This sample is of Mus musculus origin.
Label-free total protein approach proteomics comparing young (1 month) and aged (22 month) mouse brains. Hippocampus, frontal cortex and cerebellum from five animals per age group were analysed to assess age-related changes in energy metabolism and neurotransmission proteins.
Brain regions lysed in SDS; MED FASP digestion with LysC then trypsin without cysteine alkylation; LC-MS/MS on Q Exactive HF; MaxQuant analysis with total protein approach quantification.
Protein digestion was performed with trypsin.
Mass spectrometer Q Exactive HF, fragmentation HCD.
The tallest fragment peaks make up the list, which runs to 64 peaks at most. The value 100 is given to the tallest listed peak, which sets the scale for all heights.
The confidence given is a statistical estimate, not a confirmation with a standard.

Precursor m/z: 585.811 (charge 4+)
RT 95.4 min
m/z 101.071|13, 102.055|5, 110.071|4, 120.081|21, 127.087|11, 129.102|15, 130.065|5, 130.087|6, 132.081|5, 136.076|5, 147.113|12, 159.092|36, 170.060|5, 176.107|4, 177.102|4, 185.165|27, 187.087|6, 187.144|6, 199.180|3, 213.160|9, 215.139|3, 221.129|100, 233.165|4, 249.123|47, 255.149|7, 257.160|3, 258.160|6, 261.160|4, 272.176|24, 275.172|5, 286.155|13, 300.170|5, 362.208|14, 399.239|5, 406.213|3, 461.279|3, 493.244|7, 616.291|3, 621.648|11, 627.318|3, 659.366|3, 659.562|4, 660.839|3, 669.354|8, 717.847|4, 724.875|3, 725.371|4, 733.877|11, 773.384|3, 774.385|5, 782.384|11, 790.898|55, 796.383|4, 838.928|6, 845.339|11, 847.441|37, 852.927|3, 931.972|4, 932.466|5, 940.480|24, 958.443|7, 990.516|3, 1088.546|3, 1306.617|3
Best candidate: TFLVWINEED[-18.0106]HLRVISMQK (60%) or TFLVWINEE[-18.0106]DHLRVISMQK (20%)
The peaks do not settle the modification site.
Neutral mass: 2339.215 Da
What each peak is under the best match:
147.113 → y1+ +K
275.172 → y2+ +Q
406.213 → y3+ +M
493.244 → y4+ +S
669.354 → y11++
733.877 → y12++ +E
790.898 → y13++ +N
847.441 → y14++ +I
940.480 → y15++ +W
627.318 → y15+++
249.123 → b2+ +TF
362.208 → b3+ +L
461.279 → b4+ +V
129.102 → y1-H2O+
130.087 → y1-NH3+
257.160 → y2-H2O+
660.839 → y11-NH3++
724.875 → y12-H2O++
782.384 → y13-NH3++
838.928 → y14-NH3++
931.972 → y15-NH3++
1088.546 → b18-H2O++
221.129 → a2+
185.165 → internal LV-CO
213.160 → internal LV
233.165 → internal FL-CO
258.160 → internal VW-CO
261.160 → internal FL
272.176 → internal WI-CO
286.155 → internal VW
300.170 → internal WI
399.239 → internal LVW
101.071 → immonium Q
102.055 → immonium E
110.071 → immonium H
120.081 → immonium F
159.092 → immonium W
725.371 → y12-H2O++ 13C
932.466 → y15-NH3++ 13C